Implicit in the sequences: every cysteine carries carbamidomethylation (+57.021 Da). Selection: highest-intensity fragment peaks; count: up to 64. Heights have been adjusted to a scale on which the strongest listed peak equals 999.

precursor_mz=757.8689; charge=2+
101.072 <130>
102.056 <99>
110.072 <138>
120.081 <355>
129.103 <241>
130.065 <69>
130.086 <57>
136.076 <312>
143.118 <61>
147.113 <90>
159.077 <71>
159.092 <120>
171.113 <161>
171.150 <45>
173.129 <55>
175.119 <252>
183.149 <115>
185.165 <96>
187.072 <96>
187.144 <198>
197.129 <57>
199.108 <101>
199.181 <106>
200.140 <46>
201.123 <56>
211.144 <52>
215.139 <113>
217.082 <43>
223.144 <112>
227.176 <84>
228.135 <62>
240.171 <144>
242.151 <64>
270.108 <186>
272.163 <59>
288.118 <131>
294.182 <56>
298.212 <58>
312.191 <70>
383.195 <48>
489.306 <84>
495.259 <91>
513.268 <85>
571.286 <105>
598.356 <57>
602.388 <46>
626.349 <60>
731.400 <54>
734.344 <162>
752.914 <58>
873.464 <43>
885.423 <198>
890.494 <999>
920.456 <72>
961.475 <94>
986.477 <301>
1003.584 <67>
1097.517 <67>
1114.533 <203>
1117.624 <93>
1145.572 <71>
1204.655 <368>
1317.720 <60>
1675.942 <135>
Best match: DATLQTGFEMFVR
Confidence: almost certain
Also possible: none
Modified residues: none | Share of listed intensity explained: 27% | Cleavage: one end was not made by the enzyme
Peak annotations: imm(F) = 120.081; y8 = 986.477; y1 = 175.119; y9 = 1114.533; y7 = 885.423; b3-H2O = 270.108; b3 = 288.118; imm(Q) = 101.072; imm(E) = 102.056; b2 = 187.072; a2 = 159.077; y9-NH3 = 1097.517; b4-H2O = 383.195

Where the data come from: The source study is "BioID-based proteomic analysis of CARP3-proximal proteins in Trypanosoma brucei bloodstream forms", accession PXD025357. The sample was obtained from Trypanosoma brucei. The sample: material: cells; time: bloodstream form. Proteolytic enzyme: trypsin. Measurements were performed with Q Exactive as the instrument. The software merged each recognised isotope cluster into one peak at charge 1.